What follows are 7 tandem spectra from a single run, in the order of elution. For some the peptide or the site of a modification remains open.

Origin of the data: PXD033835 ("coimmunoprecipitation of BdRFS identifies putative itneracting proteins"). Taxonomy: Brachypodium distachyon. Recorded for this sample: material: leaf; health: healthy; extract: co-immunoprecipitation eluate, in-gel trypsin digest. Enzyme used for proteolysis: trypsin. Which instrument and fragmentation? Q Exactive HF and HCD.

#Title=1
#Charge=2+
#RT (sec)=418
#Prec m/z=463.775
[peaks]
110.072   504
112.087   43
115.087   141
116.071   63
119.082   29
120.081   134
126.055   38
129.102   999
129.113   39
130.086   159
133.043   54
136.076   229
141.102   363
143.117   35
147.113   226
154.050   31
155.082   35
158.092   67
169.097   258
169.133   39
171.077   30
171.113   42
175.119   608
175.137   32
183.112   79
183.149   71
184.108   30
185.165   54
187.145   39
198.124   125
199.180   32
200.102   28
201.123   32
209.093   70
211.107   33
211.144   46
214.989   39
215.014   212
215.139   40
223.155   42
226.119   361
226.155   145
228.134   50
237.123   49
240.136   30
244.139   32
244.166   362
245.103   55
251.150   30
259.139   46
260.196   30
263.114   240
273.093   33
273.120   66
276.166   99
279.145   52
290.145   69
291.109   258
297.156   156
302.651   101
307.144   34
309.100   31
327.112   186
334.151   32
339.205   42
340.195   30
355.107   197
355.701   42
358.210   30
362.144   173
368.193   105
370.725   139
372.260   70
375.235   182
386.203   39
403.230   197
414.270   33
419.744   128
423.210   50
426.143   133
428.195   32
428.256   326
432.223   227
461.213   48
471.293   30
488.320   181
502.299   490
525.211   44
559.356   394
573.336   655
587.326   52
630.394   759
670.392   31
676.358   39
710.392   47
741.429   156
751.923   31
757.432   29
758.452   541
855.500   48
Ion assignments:
175.119	y1
276.166	y2
375.235	y3
488.320	y4
559.356	y5
630.394	y6
758.452	y7
855.500	y8
428.256	y8 2+
169.097	b2
297.156	b3
368.193	b4
158.092	y1-NH3
259.139	y2-NH3
358.210	y3-NH3
471.293	y4-NH3
741.429	y7-NH3
370.725	y7-H2O 2+
419.744	y8-NH3 2+
279.145	b3-H2O
141.102	a2
340.195	a4
112.087	immonium R-NH3
129.113	immonium R
Suggested sequence: APQAALVTR (99%)
Formula: C40H71N13O12
Measured neutral mass: 925.535 Da
Peptide ends: one end was not made by the enzyme

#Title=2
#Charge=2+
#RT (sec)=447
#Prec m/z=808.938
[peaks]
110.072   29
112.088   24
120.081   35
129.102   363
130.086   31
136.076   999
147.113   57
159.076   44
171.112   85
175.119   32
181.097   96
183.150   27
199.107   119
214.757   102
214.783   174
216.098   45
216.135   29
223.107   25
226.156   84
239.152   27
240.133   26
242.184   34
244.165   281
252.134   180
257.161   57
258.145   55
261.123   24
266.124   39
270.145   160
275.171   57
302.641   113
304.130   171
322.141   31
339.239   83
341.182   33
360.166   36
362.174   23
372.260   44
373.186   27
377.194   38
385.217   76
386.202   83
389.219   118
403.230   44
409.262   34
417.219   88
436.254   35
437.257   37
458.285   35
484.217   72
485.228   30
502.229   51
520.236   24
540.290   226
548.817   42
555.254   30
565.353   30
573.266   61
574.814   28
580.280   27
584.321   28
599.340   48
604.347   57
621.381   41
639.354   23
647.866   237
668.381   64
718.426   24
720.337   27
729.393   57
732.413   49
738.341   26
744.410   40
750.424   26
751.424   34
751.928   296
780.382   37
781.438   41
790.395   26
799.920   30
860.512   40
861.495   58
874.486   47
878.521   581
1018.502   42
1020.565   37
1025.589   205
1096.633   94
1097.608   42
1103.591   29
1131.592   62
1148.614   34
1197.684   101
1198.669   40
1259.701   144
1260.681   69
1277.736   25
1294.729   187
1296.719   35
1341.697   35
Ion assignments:
147.113	y1
275.171	y2
403.230	y3
540.290	y4
668.381	y5
878.521	y7
1025.589	y8
1096.633	y9
548.817	y9 2+
1197.684	y10
599.340	y10 2+
1294.729	y11
647.866	y11 2+
729.393	y12 2+
159.076	b2
322.141	b3
520.236	b5
738.341	b7
1341.697	b12
129.102	y1-H2O
130.086	y1-NH3
257.161	y2-H2O
258.145	y2-NH3
385.217	y3-H2O
386.202	y3-NH3
861.495	y7-NH3
639.354	y11-NH3 2+
304.130	b3-H2O
502.229	b5-H2O
573.266	b6-H2O
720.337	b7-H2O
799.920	prec-NH3 2+
171.112	internal-PT-CO
181.097	internal-PT-H2O
199.107	internal-PT
242.184	internal-LK
252.134	internal-PTA-H2O
261.123	internal-YP
266.124	internal-HQ
270.145	internal-PTA
339.239	internal-PLK
362.174	internal-YPT
732.413	internal-PLKHQQ
110.072	immonium H
120.081	immonium F
136.076	immonium Y
Suggested sequence: ASYPTAFPLKHQQK picked at isotope +1 (99%)
Formula: C75H114N20O20
Measured neutral mass: 1615.861 Da (M+1 peak)

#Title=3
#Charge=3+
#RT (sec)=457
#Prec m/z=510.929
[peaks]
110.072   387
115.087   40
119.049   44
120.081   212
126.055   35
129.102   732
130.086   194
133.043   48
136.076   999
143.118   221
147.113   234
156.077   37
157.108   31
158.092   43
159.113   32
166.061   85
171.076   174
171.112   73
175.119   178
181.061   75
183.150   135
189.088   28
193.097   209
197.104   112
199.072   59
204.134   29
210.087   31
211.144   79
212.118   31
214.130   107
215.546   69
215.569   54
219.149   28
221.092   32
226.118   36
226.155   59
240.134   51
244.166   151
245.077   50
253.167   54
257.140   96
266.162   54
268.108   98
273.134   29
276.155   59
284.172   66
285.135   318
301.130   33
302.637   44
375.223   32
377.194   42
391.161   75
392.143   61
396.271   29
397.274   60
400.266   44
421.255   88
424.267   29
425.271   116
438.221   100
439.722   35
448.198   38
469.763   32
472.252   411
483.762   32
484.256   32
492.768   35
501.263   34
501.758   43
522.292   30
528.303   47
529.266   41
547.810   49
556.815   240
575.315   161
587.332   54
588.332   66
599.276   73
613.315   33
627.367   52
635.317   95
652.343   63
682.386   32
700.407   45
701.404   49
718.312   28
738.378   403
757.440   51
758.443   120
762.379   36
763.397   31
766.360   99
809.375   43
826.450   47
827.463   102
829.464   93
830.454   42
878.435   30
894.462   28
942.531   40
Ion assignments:
147.113	y1
276.155	y2
375.223	y3
522.292	y4
766.360	y6
894.462	y7
529.266	y8 2+
472.252	b4
635.317	b5
878.435	b7
439.722	b7 2+
129.102	y1-H2O
130.086	y1-NH3
253.167	b2-NH3
392.143	internal-DEF
120.081	immonium F
136.076	immonium Y
Suggested sequence: LRSDYKDEFVEK picked at isotope +2 (99%)
Formula: C68H105N17O23
Measured neutral mass: 1529.765 Da (M+2 peak)

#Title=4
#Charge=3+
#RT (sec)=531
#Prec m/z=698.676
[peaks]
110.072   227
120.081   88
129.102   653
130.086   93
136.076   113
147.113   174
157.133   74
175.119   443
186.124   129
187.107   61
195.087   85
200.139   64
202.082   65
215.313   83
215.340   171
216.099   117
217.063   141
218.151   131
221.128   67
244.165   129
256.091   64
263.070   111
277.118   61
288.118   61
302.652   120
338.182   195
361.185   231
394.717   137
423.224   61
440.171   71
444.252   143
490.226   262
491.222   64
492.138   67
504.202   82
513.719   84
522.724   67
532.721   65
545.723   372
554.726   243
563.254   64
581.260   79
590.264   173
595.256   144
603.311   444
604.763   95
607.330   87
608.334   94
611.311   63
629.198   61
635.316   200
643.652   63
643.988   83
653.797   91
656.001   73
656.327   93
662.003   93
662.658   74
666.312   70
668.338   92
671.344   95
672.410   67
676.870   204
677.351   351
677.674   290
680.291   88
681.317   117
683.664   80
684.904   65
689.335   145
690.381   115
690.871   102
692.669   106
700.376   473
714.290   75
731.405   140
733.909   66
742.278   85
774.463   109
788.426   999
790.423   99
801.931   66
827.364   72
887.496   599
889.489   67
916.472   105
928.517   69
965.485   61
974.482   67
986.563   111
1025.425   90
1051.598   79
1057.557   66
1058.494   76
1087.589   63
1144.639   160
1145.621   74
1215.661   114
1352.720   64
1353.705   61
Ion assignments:
175.119	y1
361.185	y3
490.226	y4
603.311	y5
731.405	y6
788.426	y7
394.717	y7 2+
887.496	y8
444.252	y8 2+
986.563	y9
1144.639	y11
1215.661	y12
608.334	y12 2+
1352.720	y13
676.870	y13 2+
801.931	y15 2+
916.472	y18 2+
263.070	b2
492.138	b5
629.198	b6
742.278	b7
440.171	b8 2+
504.202	b10 2+
554.726	b11 2+
653.797	b13 2+
965.485	y19-NH3 2+
256.091	b3-CH4SO
545.723	b11-H2O 2+
595.256	b12-H2O 2+
714.290	a7
692.669	prec-H2O 3+
186.124	internal-GK
110.072	immonium H
Suggested sequence: M[Oxidation]S[Formyl]GGDHIHAGTVVGKLEGER (80%) / [Formyl]-M[Oxidation]SGGDHIHAGTVVGKLEGER (5%)
Measured neutral mass: 2093.006 Da

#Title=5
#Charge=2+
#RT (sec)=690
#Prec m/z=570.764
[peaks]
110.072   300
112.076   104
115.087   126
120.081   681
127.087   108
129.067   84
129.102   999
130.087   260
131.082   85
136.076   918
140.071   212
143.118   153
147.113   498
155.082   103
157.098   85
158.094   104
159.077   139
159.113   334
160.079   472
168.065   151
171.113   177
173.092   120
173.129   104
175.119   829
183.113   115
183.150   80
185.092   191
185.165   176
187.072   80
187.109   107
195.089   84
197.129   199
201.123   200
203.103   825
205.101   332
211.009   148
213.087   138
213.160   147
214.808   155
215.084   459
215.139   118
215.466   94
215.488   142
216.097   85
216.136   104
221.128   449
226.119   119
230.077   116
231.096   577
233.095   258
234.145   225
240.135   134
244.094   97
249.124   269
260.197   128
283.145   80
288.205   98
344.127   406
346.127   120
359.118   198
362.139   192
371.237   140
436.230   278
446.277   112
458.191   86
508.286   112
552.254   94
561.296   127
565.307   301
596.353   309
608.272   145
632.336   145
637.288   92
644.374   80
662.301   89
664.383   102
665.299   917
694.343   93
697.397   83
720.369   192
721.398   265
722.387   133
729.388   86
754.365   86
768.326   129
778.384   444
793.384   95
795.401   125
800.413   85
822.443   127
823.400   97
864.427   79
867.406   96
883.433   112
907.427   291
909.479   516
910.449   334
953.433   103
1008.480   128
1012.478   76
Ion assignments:
175.119	y1
436.230	y3
608.272	y5
665.299	y6
778.384	y7
907.427	y8
1008.480	y9
233.095	b2
362.139	b3
158.094	y1-NH3
215.084	b2-H2O
344.127	b3-H2O
205.101	a2
230.077	internal-GGD
120.081	immonium F
Suggested sequence: MTEIGGDNFR picked at isotope +1 (99%)
Formula: C47H74N14O17S
Measured neutral mass: 1139.513 Da (M+1 peak)

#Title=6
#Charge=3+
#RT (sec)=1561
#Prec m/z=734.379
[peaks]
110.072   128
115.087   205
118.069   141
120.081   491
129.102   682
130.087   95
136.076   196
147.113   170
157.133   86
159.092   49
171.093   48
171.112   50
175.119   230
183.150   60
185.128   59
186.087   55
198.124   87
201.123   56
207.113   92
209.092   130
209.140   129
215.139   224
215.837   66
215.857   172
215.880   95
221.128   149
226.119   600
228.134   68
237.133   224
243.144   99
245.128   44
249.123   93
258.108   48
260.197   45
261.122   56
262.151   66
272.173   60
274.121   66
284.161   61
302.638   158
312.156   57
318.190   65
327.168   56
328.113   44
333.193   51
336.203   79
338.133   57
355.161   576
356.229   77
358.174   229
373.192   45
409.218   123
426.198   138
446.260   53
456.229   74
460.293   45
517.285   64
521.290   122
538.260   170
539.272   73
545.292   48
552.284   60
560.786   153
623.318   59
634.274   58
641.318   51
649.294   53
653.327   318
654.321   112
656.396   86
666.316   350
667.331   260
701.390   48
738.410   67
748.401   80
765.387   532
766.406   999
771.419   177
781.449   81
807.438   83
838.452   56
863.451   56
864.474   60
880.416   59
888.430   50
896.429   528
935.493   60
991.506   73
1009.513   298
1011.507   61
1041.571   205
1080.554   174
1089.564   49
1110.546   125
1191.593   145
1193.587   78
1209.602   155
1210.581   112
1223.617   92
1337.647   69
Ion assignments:
175.119	y1
262.151	y2
409.218	y3
538.260	y4
666.316	y5
765.387	y6
896.429	y7
1009.513	y8
1080.554	y9
1209.602	y10
1337.647	y11
237.133	b2
336.203	b3
653.327	b6
327.168	b6 2+
766.406	b7
863.451	b8
991.506	b9
560.786	b10 2+
1191.593	b11
245.128	y2-NH3
261.122	y4-NH3 2+
649.294	y5-NH3
318.190	b3-H2O
748.401	b7-H2O
209.140	a2
738.410	a7
157.133	internal-AL-CO
185.128	internal-AL
198.124	internal-PQ-CO
201.123	internal-VT
226.119	internal-PQ
228.134	internal-VQ
258.108	internal-QE
355.161	internal-PQE
426.198	internal-PQEA
110.072	immonium H
120.081	immonium F
Suggested sequence: HVVTTDLPQEALMVQEFSR picked at isotope +1 (99%)
Formula: C96H154N26O31S
Measured neutral mass: 2200.115 Da (M+1 peak)

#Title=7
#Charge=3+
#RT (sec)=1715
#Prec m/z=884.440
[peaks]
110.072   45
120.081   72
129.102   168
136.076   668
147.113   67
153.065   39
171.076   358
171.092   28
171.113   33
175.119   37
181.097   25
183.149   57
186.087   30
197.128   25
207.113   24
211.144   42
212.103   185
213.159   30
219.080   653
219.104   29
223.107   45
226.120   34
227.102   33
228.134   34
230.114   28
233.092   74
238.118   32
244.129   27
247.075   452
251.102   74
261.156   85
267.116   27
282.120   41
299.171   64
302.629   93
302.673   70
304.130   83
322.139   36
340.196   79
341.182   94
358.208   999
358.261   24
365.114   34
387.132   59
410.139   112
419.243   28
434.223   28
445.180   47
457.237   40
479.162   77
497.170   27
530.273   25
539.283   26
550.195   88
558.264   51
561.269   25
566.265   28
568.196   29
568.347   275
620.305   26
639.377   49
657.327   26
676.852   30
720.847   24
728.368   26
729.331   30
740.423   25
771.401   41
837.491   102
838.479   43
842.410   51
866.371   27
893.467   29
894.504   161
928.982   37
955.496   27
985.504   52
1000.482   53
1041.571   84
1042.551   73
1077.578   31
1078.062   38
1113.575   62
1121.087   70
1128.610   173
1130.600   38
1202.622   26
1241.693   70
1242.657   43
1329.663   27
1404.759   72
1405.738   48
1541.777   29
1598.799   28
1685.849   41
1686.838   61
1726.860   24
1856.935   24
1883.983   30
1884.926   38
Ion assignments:
147.113	y1
261.156	y2
358.208	y3
568.347	y5
639.377	y6
740.423	y7
837.491	y8
419.243	y8 2+
894.504	y9
1041.571	y10
1128.610	y11
1241.693	y12
1404.759	y13
771.401	y14 2+
1685.849	y16
985.504	y19 2+
1077.578	y21 2+
1121.087	y22 2+
1202.622	y23 2+
247.075	b2
410.139	b3
497.170	b4
568.196	b5
866.371	b8
129.102	y1-H2O
244.129	y2-NH3
340.196	y3-H2O
341.182	y3-NH3
171.092	y3-NH3 2+
479.162	b4-H2O
550.195	b5-H2O
219.080	a2
171.113	internal-AV
183.149	internal-PI-CO
186.087	internal-NA
211.144	internal-PI
212.103	internal-PN
223.107	internal-YS-CO
228.134	internal-LN
233.092	internal-YS-H2O
251.102	internal-YS
282.120	internal-SGH
299.171	internal-ALN
304.130	internal-YSA-H2O
322.139	internal-YSA
445.180	internal-SGHY
110.072	immonium H
120.081	immonium F
136.076	immonium Y
Suggested sequence: DMYSALNAVSGHYISFGPTAPIPNK picked at isotope +1 (99%)
Formula: C120H180N30O36S
Measured neutral mass: 2650.298 Da (M+1 peak)